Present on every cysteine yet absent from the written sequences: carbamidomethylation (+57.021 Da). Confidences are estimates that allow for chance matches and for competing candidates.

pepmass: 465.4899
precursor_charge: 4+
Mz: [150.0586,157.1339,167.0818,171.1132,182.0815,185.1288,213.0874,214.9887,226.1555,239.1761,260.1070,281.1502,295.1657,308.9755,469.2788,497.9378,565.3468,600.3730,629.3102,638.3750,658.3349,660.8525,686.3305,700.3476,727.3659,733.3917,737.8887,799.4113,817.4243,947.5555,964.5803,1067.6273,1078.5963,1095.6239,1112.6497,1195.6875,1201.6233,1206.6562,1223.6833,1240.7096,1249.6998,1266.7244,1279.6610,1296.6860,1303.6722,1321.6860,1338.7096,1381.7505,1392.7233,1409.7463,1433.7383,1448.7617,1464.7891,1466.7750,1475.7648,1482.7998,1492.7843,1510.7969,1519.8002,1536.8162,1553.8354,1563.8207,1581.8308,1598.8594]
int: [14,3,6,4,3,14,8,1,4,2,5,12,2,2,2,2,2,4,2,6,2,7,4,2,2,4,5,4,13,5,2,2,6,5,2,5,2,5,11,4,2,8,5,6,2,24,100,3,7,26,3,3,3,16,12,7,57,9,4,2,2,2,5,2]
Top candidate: RLRPDRVAMQDATAQM (confident, 99%)
Modified residues: none
Elemental formula: C75H131N27O24S2
Calculated monoisotopic mass: 1857.9302 Da
Mass error: +0.2 ppm
Explained intensity: 66%
Bond coverage: 9 of 15
Protein: Probable aconitate hydratase, mitochondrial (aco-2, P34455)
Species: Caenorhabditis elegans
Cleavage: one end was not made by the enzyme
Order taken from the database: R1-D5, R6-A8
Assignments:
150.0586 → y1
171.1132 → int VA
213.0874 → int PD
260.1070 → y2-18
638.3750 → b5
660.8525 → b11-18^2
947.5555 → b8-17
964.5803 → b8
1067.6273 → a9
1078.5963 → b9-17
1095.6239 → b9
1195.6875 → a10
1206.6562 → b10-17
1223.6833 → b10
1321.6860 → b11-17
1338.7096 → b11
1381.7505 → a12
1392.7233 → b12-17
1409.7463 → b12
1482.7998 → a13
1492.7843 → b13-18
1510.7969 → b13
1553.8354 → a14
1563.8207 → b14-18
1581.8308 → b14

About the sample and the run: Sample source (organism): Caenorhabditis elegans. The sample: strain: syp-4::ha(ie29); gfp::cosa-1(meIs8); genotype: HA-tagged SYP-4, GFP-tagged COSA-1; material: meiotic nuclei from germline; time: young adult (48 hours after L1); medium: peptone-enriched nematode growth medium with E. coli OP50; treatment: bait: anti-HA antibody (SYP-4::HA); extract: anti-HA immunoprecipitation, in-gel digestion. Proteins were subjected to digestion with chymotrypsin.